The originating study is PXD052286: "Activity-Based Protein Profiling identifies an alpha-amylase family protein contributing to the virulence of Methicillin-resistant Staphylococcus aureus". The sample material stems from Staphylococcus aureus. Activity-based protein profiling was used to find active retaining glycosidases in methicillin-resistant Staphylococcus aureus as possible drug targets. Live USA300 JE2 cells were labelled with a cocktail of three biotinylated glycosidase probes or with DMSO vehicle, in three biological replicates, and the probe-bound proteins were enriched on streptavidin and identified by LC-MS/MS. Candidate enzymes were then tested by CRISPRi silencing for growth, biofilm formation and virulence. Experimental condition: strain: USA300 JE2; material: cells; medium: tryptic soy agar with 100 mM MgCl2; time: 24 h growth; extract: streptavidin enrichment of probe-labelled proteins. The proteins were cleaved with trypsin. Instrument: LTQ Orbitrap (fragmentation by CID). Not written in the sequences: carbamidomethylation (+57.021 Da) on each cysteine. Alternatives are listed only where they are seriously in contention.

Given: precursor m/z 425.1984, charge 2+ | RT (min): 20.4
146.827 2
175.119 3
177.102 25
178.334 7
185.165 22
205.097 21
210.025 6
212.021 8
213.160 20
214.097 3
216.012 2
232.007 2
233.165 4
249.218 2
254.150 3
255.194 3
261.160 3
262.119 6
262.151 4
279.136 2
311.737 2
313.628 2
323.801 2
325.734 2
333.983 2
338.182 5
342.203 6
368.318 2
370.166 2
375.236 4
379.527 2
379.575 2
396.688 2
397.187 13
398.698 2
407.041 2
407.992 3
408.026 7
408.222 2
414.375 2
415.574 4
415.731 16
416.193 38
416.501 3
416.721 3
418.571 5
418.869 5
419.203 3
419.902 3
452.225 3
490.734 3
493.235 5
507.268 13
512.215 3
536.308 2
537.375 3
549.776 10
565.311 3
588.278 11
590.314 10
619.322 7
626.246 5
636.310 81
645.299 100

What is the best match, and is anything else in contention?
GFGYSYR
Assignment confidence: 95%
Competing matches: nothing close

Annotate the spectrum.
y1: 175.119
a2: 177.102
b2: 205.097
b3: 262.119
y2: 338.182
y6++: 396.688
prec-H2O++: 416.193
b5: 512.215
y4: 588.278
y5: 645.299

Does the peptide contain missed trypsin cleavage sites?
None.